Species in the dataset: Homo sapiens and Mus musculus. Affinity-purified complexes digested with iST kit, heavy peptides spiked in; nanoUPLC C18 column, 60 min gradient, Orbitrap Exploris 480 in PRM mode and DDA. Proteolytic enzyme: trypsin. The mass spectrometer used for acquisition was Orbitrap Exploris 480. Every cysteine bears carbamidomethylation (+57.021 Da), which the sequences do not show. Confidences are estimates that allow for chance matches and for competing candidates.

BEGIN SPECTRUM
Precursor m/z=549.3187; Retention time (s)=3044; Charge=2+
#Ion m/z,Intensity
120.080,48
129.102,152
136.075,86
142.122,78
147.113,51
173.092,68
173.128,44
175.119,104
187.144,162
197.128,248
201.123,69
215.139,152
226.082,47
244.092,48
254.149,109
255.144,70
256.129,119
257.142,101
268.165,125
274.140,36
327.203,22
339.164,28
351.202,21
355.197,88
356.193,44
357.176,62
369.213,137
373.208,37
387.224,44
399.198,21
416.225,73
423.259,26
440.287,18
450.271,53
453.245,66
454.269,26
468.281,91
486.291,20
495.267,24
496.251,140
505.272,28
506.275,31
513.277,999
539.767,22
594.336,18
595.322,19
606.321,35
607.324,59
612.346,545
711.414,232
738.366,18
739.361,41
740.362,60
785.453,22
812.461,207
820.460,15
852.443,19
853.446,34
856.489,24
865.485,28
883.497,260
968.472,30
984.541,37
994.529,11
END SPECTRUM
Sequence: LTATVVPPSGR - 99%
PTMs: none
Theoretical neutral mass: 1096.6241 Da
Precursor mass error: -1.1 ppm
Intensity explained: 73%
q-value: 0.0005
Observed mass: 1096.623 Da
Cleavage: one end was not made by the enzyme
Peak labels:
  173.09 int. TA
  173.13 int. TV-CO
  175.12 y1+
  187.14 a2+
  197.13 b2-H2O+
  201.12 int. TV
  215.14 b2+
  256.13 int. TAT-H2O
  257.14 y5++
  268.17 b3-H2O+
  274.14 int. TAT
  339.16 int. PPSG
  369.21 b4-H2O+
  373.21 int. TATV
  387.22 b4+
  399.20 y4-NH3+
  416.23 y4+
  468.28 b5-H2O+
  486.29 b5+
  495.27 y5-H2O+
  496.25 y5-NH3+
  513.28 y5+
  594.34 y6-H2O+
  595.32 y6-NH3+
  612.35 y6+
  711.41 y7+
  812.46 y8+
  865.49 y9-H2O+
  883.50 y9+
  984.54 y10+